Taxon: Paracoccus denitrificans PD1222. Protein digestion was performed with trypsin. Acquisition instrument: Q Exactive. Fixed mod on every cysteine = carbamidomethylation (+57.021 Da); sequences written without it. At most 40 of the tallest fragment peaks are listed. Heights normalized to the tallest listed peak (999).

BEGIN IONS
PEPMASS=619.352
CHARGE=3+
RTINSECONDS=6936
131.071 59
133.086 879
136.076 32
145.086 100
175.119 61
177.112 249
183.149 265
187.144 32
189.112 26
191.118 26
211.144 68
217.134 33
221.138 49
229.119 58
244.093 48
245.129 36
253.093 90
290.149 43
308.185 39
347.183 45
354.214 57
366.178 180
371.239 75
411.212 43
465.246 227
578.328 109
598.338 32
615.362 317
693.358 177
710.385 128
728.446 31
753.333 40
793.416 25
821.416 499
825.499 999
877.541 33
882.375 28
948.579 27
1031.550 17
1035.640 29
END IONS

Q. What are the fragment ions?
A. y1 +R at 175.12 | y3 +PV at 371.24 | y5 +PF at 615.36 | y5 2+ at 308.19 | y6 +L at 728.45 | y7 +P at 825.50 | y9 +PL at 1035.64 | b2 +DH at 253.09 | b3 +L at 366.18 | b4 +V at 465.25 | b5 +L at 578.33 | b6 +D at 693.36 | b6 2+ at 347.18 | b7 +Q at 821.42 | b7 2+ at 411.21 | b9 +PL at 1031.55 | y3-NH3 at 354.21 | y5-NH3 at 598.34 | a7 at 793.42 | internal PL-CO at 183.15 | internal PL at 211.14 | internal PF-CO at 217.13 | internal LD at 229.12 | internal DQ at 244.09 | internal PF at 245.13

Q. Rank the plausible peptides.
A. DHLVLDQPLPLPFPVR 99%

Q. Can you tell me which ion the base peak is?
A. At m/z 825.499: y7, corresponding to the last 7 residues (PLPFPVR), charge 1+.